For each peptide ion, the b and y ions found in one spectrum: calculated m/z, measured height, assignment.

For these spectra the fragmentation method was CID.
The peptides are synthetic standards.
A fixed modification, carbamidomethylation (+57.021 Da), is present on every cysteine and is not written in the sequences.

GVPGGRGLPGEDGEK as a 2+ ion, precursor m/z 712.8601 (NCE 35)
254.150;1 <b3+>
276.155;1 <y2+>
291.161;1 <b7++>
311.171;1 <b4+>
333.177;12 <y3+>
366.164;1 <y7++>
368.193;1 <b5+>
396.230;1 <b9++>
422.706;1 <y8++>
424.741;1 <b10++>
448.204;6 <y4+>
451.217;1 <y9++>
489.262;1 <b11++>
524.294;2 <b6+>
529.267;1 <y10++>
546.775;1 <b12++>
557.778;1 <y11++>
575.286;1 <b13++>
577.246;1 <y5+>
581.315;2 <b7+>
586.289;1 <y12++>
634.268;1 <y6+>
634.815;100 <y13++>
639.807;1 <b14++>
684.349;2 <y14++>
694.399;18 <b8+>
731.321;13 <y7+>
791.452;1 <b9+>
844.405;1 <y8+>
848.474;1 <b10+>
901.426;2 <y9+>
977.516;6 <b11+>
1057.527;1 <y10+>
1092.543;15 <b12+>
1114.549;1 <y11+>
1149.565;1 <b13+>
1171.570;1 <y12+>
1268.623;4 <y13+>
1278.607;5 <b14+>

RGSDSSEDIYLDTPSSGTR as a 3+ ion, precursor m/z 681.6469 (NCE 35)
214.130;1 <b2+>
254.130;1 <y5++>
276.167;1 <y2+>
301.162;1 <b3+>
302.656;6 <y6++>
333.188;4 <y3+>
353.180;4 <y7++>
410.693;1 <y8++>
416.189;2 <b4+>
417.665;5 <b8++>
420.220;4 <y4+>
467.235;5 <y9++>
474.207;19 <b9++>
503.221;3 <b5+>
507.252;6 <y5+>
548.767;15 <y10++>
555.739;67 <b10++>
590.253;3 <b6+>
604.305;69 <y6+>
605.309;16 <y11++>
612.281;65 <b11++>
662.823;2 <y12++>
669.794;57 <b12++>
705.353;26 <y7+>
719.295;1 <b7+>
720.318;100 <b13++>
727.344;1 <y13++>
768.844;1 <b14++>
812.360;2 <b15++>
820.380;46 <y8+>
834.322;17 <b8+>
855.876;2 <b16++>
871.889;1 <y16++>
884.387;4 <b17++>
915.405;28 <y17++>
933.464;18 <y9+>
934.911;7 <b18++>
947.406;43 <b9+>
1096.527;5 <y10+>
1110.470;40 <b10+>
1223.554;6 <b11+>
1338.581;1 <b12+>
1439.629;2 <b13+>

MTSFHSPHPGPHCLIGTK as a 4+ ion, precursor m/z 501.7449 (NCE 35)
147.113;1 <y1+>
153.095;1 <y3++>
209.637;1 <y4++>
233.095;6 <b2+>
248.160;1 <y2+>
266.179;1 <y5++>
276.818;1 <y7+++>
305.182;2 <y3+>
309.138;1 <b8+++>
309.169;1 <y8+++>
320.127;1 <b3+>
328.176;1 <y9+++>
346.147;6 <b6++>
346.194;6 <y6++>
360.496;2 <b10+++>
360.527;2 <y10+++>
392.847;1 <b11+++>
394.673;1 <b7++>
406.213;4 <y11+++>
418.266;6 <y4+>
438.533;5 <b12+++>
438.564;5 <y12+++>
463.203;8 <b8++>
463.250;8 <y8++>
467.196;3 <b4+>
491.761;5 <y9++>
491.877;5 <b13+++>
511.729;1 <b9++>
513.261;13 <y14+++>
529.571;2 <b14+++>
531.350;4 <y5+>
540.240;26 <b10++>
540.287;26 <y10++>
562.284;9 <y15+++>
567.266;3 <b15+++>
586.273;3 <b16+++>
591.295;100 <y16+++>
604.255;3 <b5+>
608.816;2 <y11++>
657.296;10 <b12++>
657.343;10 <y12++>
691.287;6 <b6+>
691.381;6 <y6+>
700.859;3 <y13++>
737.311;1 <b13++>
769.388;2 <y14++>
788.340;1 <b7+>
793.853;1 <b14++>
828.440;1 <y7+>
842.922;1 <y15++>
850.395;1 <b15++>
878.906;1 <b16++>
886.438;1 <y16++>
925.398;1 <b8+>
925.492;1 <y8+>
929.430;1 <b17++>
982.514;1 <y9+>
1079.473;1 <b10+>
1079.567;1 <y10+>

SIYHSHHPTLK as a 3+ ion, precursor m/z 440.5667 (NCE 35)
147.113;3 <y1+>
181.126;1 <y3++>
201.123;8 <b2+>
229.652;2 <y4++>
251.126;1 <b4++>
260.197;1 <y2+>
298.182;12 <y5++>
361.245;1 <y3+>
363.172;2 <b6++>
364.187;1 <b3+>
366.711;1 <y6++>
410.227;9 <y7++>
431.701;14 <b7++>
458.297;20 <y4+>
478.757;14 <y8++>
480.228;1 <b8++>
501.246;2 <b4+>
530.752;3 <b9++>
560.288;100 <y9++>
587.294;13 <b10++>
595.356;15 <y5+>
616.830;2 <y10++>
725.337;5 <b6+>
732.415;3 <y6+>
819.447;5 <y7+>
862.395;1 <b7+>
956.506;1 <y8+>
959.448;1 <b8+>

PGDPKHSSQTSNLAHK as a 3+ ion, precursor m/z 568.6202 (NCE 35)
248.132;1 <b5++>
270.108;34 <b3+>
284.172;6 <y2+>
335.188;1 <y6++>
355.209;5 <y3+>
360.177;6 <b7++>
367.161;1 <b4+>
385.711;4 <y7++>
403.693;8 <b8++>
449.741;13 <y8++>
467.723;24 <b9++>
493.257;5 <y9++>
495.256;12 <b5+>
518.246;14 <b10++>
536.773;25 <y10++>
561.762;7 <b11++>
582.336;6 <y5+>
605.302;19 <y11++>
618.784;5 <b12++>
632.315;6 <b6+>
669.350;22 <y12++>
669.368;22 <y6+>
675.326;9 <b13++>
710.844;33 <b14++>
717.876;100 <y13++>
719.347;28 <b7+>
770.416;17 <y7+>
775.390;6 <y14++>
779.374;43 <b15++>
803.900;21 <y15++>
806.379;3 <b8+>
898.474;7 <y8+>
985.506;2 <y9+>
1035.485;1 <b10+>
1072.538;3 <y10+>
1209.597;1 <y11+>
1420.682;1 <b14+>

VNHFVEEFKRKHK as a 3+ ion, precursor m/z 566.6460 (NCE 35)
214.119;6 <b2+>
284.172;5 <y2+>
299.161;1 <b5++>
348.735;1 <y5++>
351.178;12 <b3+>
412.267;1 <y3+>
422.269;16 <y6++>
428.203;2 <b7++>
486.791;15 <y7++>
498.246;8 <b4+>
501.738;4 <b8++>
551.312;10 <y8++>
597.314;3 <b5+>
600.846;29 <y9++>
674.380;69 <y10++>
696.463;1 <y5+>
707.883;47 <b11++>
726.357;9 <b6+>
742.910;100 <y11++>
776.413;24 <b12++>
799.931;13 <y12++>
843.531;1 <y6+>
855.400;8 <b7+>
972.574;1 <y7+>
1002.468;1 <b8+>
1101.616;1 <y8+>
1130.563;1 <b9+>
1200.685;1 <y9+>
1286.664;1 <b10+>
1414.759;1 <b11+>

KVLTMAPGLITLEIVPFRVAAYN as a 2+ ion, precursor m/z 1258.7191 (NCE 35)
367.161;1 <y3+>
438.198;1 <y4+>
442.302;2 <b4+>
537.267;1 <y5+>
563.339;1 <b11++>
573.343;7 <b5+>
644.380;31 <b6+>
684.402;4 <b13++>
693.368;2 <y6+>
696.388;1 <y12++>
741.433;3 <b7+>
790.478;1 <b15++>
798.454;2 <b8+>
803.454;1 <y14++>
840.436;2 <y7+>
888.506;1 <y16++>
911.538;14 <b9+>
912.539;4 <b17++>
937.033;9 <y17++>
937.489;70 <y8+>
972.551;2 <y18++>
990.589;3 <b18++>
1024.622;22 <b10+>
1036.557;22 <y9+>
1038.072;2 <y19++>
1075.642;13 <b20++>
1088.595;2 <y20++>
1111.161;18 <b21++>
1125.670;6 <b11+>
1145.137;4 <y21++>
1149.641;14 <y10+>
1192.692;27 <b22++>
1194.672;9 <y22++>
1238.754;11 <b12+>
1278.684;14 <y11+>
1367.797;9 <b13+>
1391.768;10 <y12+>
1480.881;16 <b14+>
1492.816;32 <y13+>
1579.949;50 <b15+>
1605.900;19 <y14+>
1677.002;1 <b16+>
1718.984;6 <y15+>
1776.005;8 <y16+>
1824.070;2 <b17+>
1873.058;100 <y17+>
1944.095;22 <y18+>
1980.172;1 <b18+>

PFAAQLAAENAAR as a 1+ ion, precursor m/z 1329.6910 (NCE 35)
387.203;20 <b4+>
431.236;100 <y4+>
515.261;71 <b5+>
560.279;14 <y5+>
628.345;79 <b6+>
631.316;25 <y6+>
699.382;69 <b7+>
702.353;38 <y7+>
770.420;66 <b8+>
815.437;45 <y8+>
899.462;74 <b9+>
943.496;29 <y9+>
1013.505;46 <b10+>
1014.533;56 <y10+>
1084.542;92 <b11+>
1085.570;67 <y11+>
1155.579;50 <b12+>
1232.638;35 <y12+>